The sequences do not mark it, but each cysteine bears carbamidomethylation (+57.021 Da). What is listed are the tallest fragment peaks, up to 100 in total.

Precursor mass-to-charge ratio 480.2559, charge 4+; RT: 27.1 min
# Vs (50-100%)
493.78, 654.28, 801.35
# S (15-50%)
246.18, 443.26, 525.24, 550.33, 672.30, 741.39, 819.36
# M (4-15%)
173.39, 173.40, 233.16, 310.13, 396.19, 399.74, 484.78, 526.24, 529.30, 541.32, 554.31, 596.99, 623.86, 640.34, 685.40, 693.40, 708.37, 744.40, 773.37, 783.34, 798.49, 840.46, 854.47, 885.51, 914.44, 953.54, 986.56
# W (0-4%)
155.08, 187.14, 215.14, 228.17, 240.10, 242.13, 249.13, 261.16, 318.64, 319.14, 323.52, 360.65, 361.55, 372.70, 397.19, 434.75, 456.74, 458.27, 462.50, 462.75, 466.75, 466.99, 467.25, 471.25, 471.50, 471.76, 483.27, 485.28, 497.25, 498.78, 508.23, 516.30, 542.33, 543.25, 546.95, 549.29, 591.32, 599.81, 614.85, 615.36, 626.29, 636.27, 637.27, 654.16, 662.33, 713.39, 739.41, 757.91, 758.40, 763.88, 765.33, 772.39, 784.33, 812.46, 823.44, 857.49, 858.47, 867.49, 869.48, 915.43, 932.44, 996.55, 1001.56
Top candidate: EQREEFLTSIRPGEVK
Confidence in the match: 0.99
PTMs: none
Theoretical neutral mass: 1916.9956 Da
Precursor mass error: -0.6 ppm
Cleavages seen: 12 of 15
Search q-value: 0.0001
Source protein: 30S ribosomal protein S1 (rpsA, A0A0D8FSJ1)
Residues: 204-219
Neutral mass: 1916.994 Da
Peak labels:
y2: 246.18
y5: 529.30
y6: 685.40
y7: 798.49
y7^2: 399.74
y8: 885.51
y8^2: 443.26
y9: 986.56
y9^2: 493.78
y10^2: 550.33
y11^2: 623.86
y14^3: 554.31
y15^3: 596.99
b4: 543.25
b5: 672.30
b6: 819.36
b7: 932.44
b13^2: 772.39
y2-H2O: 228.17
y8-NH3^2: 434.75
y9-H2O^2: 484.78
y10-H2O^2: 541.32
y11-H2O^2: 614.85
b2-H2O: 240.10
b4-H2O: 525.24
b5-H2O: 654.28
b6-H2O: 801.35
b7-H2O: 914.44
b13-NH3^2: 763.88
internal-PG: 155.08
internal-LT-CO: 187.14
internal-LT: 215.14
internal-FL-CO: 233.16
internal-FL: 261.16
internal-TSIR: 458.27
y11-H2O^2 13C: 615.36

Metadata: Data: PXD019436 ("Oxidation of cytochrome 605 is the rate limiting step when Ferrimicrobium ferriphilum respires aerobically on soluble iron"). Sampled organism(s): Ferrimicrobium acidiphilum DSM 19497. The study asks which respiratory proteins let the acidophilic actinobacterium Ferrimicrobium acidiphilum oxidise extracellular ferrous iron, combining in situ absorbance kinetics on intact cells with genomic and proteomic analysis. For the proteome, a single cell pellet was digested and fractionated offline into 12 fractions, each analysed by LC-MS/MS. Experimental condition: run type: fraction series; strain: DSM 19497; material: cells; fraction: basic reverse phase fraction 08. Enzyme: trypsin. Note that the data were acquired on Orbitrap Fusion with HCD fragmentation.